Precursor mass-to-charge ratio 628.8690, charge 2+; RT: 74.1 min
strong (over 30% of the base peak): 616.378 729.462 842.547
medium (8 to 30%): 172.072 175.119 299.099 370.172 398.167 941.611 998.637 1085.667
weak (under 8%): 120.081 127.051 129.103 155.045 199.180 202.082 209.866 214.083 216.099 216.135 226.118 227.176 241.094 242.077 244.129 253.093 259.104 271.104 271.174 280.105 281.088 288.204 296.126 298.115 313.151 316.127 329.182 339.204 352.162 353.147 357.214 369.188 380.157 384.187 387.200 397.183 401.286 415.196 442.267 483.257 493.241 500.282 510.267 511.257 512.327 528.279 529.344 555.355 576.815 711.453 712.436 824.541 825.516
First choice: GNSGVILSQIIR (prob. 99%)
PTMs: none; Elemental formula: C54H97N17O17; Theoretical neutral mass: 1255.7248 Da; Explained intensity: 84%; Cleavages seen: 10 of 11; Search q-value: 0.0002; From protein: Phosphatase (CD630_25610, Q182P9); Location: 81-92; Species: Clostridioides difficile; Stretches of unproven order: G1-N2
Peak annotations: y7+ = 842.547, y6+ = 729.462, y5+ = 616.378, b4-NH3+ = 299.099, y9+ = 998.637, y1+ = 175.119, b2+ = 172.072, y8+ = 941.611, b5-NH3+ = 398.167, y10+ = 1085.667, int SGV = 244.129, y2+ = 288.204, b4-H2O+ = 298.115, b5+ = 415.196, b3+ = 259.104, y4+ = 529.344, int SGV-H2O = 226.118, y3+ = 401.286, b2-NH3+ = 155.045, b5-H2O+ = 397.183, b6-NH3+ = 511.257, a5+ = 387.200, int LSQ = 329.182, b3-NH3+ = 242.077, int ILSQ = 442.267, b4+ = 316.127, int SGVI = 357.214, b3-H2O+ = 241.094, a6+ = 500.282, int IL = 227.176, int NS = 202.082, y2-NH3+ = 271.174, b6-H2O+ = 510.267, y7-H2O+ = 824.541, int IL-CO = 199.180, int SQ = 216.099, b6+ = 528.279, y7-NH3+ = 825.516, y6-H2O+ = 711.453, y6-NH3+ = 712.436

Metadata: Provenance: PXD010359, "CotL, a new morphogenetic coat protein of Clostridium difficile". Organism: Clostridioides difficile 630. Sample conditions: strain: 630; material: spores; extract: total spore proteins, urea 8 M. The sample was digested using trypsin. The mass spectrometer used was Q Exactive HF, with HCD as the fragmentation method.